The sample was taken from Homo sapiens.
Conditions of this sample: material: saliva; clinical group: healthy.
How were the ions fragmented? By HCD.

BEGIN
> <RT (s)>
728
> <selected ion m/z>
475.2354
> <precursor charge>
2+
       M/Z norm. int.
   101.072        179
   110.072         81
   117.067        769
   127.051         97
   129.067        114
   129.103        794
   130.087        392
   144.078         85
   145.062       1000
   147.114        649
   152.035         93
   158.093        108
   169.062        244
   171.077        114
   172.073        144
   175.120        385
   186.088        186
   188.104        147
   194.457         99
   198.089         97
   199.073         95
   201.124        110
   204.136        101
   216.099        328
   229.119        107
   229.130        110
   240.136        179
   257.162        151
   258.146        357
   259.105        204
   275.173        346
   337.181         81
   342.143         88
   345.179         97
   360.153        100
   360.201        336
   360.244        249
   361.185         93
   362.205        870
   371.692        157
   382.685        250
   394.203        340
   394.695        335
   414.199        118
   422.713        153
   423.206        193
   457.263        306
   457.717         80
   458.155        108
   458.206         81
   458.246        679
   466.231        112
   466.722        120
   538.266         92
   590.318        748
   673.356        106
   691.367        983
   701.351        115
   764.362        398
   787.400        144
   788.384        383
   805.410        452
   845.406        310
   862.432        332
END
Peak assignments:
y1 +K: 147.114
y2 +Q: 275.173
y3 +S: 362.205
y5 +DL: 590.318
y6 +T: 691.367
y7 +N: 805.410
y8 +G: 862.432
b2 +SG: 145.062
b3 +N: 259.105
b4 +T: 360.153
y1-H2O: 129.103
y1-NH3: 130.087
y2-H2O: 257.162
y2-NH3: 258.146
y3-NH3: 345.179
y6-H2O: 673.356
y6-H2O++: 337.181
y7-H2O: 787.400
y7-NH3: 788.384
y7-H2O++: 394.203
y7-NH3++: 394.695
y8-NH3: 845.406
y8-H2O++: 422.713
y8-NH3++: 423.206
b2-H2O: 127.051
b4-H2O: 342.143
b5-NH3: 458.155
a2: 117.067
parent-H2O++: 466.231
parent-NH3++: 466.722
internal GN-CO: 144.078
internal GN: 172.073
internal NT-CO: 188.104
internal NT-H2O: 198.089
internal LS: 201.124
internal NT: 216.099
internal DL: 229.119
imm Q: 101.072
Matches:
#1 SGNTDLSQK	near certain
Elemental formula: C37H64N12O17 | Calculated monoisotopic mass: 948.4512 Da | Explained intensity: 71% | Bonds covered: 7 of 8 | Protein match: Calcium-activated chloride channel regulator 4 (CLCA4, Q14CN2) | Protein's organism: Homo sapiens | Order not fixed by the main ion series: D5-L6